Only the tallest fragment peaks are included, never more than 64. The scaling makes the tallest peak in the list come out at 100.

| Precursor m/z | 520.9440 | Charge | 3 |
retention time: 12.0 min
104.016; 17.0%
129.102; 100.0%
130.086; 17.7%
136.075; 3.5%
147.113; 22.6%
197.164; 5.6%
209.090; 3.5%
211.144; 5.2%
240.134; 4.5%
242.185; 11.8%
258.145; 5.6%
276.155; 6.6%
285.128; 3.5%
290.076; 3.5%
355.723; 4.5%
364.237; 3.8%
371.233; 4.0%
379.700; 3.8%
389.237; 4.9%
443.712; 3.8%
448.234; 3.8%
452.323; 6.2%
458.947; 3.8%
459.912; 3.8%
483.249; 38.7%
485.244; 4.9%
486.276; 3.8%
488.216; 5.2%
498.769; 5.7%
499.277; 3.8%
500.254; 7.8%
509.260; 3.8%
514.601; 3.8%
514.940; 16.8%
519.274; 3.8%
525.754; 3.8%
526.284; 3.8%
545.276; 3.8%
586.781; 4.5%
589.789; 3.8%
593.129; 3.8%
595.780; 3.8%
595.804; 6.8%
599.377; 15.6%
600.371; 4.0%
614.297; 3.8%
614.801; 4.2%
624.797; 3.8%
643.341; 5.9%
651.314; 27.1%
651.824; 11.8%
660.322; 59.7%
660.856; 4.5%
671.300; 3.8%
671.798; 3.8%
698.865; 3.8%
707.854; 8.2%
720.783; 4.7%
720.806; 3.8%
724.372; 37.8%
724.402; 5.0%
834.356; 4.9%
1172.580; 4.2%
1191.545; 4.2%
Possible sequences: {"LKEC[Propionamide]C[Carbamidomethyl]EKPLLEK": "probable, 90%"}
Modified residues: propionamide on C4 and carbamidomethylation on C5
Bond coverage: 9 of 11
Protein: Albumin (ALB, P02768)
Residues: 299-310
Taxon: Homo sapiens
Annotation:
y1-H2O	129.102
y10++	660.322
y11+++	483.249
y11++	724.372
y10-H2O++	651.314
y1	147.113
y1-NH3	130.086
parent-H2O+++	514.940
y5	599.377
b2	242.185
b11++	707.854
y8-NH3++	500.254
y9++	595.804
y2	276.155
internal-KPLL	452.323
b10++	643.341
y2-H2O	258.145
internal-PL	211.144
y3	389.237
b6	834.356
y6-NH3++	355.723
b9	1172.580
b3	371.233
y6++	364.237
b4	545.276
b11-H2O++	698.865

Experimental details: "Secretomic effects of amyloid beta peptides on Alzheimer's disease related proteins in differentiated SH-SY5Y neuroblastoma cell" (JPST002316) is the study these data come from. The specimen is from Homo sapiens. Conditions of this sample: strain: SH-SY5Y; material: culture medium (secretome); differentiation: retinoic acid and BDNF; treatment: none; medium: DMEM with 10% FBS; method: nanoLC ZenoTOF 7600 DDA. Protease for the digest: trypsin. Fragmentation used: HCD.